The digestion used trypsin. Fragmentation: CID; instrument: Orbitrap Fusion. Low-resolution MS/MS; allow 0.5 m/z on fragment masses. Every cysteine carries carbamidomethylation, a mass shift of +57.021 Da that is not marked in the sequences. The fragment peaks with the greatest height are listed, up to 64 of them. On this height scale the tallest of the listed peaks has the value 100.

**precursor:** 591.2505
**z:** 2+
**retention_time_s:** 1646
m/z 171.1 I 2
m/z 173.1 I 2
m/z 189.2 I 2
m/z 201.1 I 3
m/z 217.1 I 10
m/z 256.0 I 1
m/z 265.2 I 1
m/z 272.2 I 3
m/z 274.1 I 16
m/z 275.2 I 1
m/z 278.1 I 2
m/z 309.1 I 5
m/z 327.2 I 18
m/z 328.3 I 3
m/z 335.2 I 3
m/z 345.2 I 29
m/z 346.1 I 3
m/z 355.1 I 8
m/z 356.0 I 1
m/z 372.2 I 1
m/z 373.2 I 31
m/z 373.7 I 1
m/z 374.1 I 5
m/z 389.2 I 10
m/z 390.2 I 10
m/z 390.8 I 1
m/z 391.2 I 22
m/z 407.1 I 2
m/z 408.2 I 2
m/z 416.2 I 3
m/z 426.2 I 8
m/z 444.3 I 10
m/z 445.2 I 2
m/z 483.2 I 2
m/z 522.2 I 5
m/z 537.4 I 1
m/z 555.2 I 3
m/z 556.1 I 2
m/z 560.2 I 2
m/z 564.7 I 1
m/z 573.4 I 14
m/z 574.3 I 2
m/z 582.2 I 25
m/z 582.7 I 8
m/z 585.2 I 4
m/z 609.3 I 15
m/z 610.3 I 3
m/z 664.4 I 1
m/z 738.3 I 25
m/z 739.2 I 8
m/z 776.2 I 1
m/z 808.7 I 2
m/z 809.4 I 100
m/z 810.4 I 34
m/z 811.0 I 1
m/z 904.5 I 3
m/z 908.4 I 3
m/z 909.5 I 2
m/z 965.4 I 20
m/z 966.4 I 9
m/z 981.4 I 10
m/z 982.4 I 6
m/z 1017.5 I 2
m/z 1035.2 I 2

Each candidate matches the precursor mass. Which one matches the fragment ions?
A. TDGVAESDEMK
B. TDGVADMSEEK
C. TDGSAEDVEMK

Option A. Number of matched b and y ions: 16 for A, 10 for B and 9 for C.

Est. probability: 0.99
Identified fragments: 809.4 = y7+, 810.4 = y7+ iso1, 373.2 = b4+, 345.2 = a4+, 582.2 = parent-H2O++, 738.3 = y6+, 965.4 = y9+, 274.1 = b3+, 609.3 = y5+, 573.4 = b6+, 390.2 = y3-NH3+, 217.1 = b2+, 389.2 = y3-H2O+, 444.3 = b5+, 966.4 = y9+ iso1, 739.2 = y6+ iso1, 426.2 = b5-H2O+, 355.1 = b4-H2O+, 522.2 = y4+, 610.3 = y5+ iso1, 904.5 = b9+, 555.2 = b6-H2O+, 416.2 = a5+, 908.4 = y8+, 278.1 = y2+, 483.2 = y9++, 445.2 = b5+ iso1, 909.5 = y8+ iso1, 574.3 = b6+ iso1, 356.0 = b4-H2O+ iso1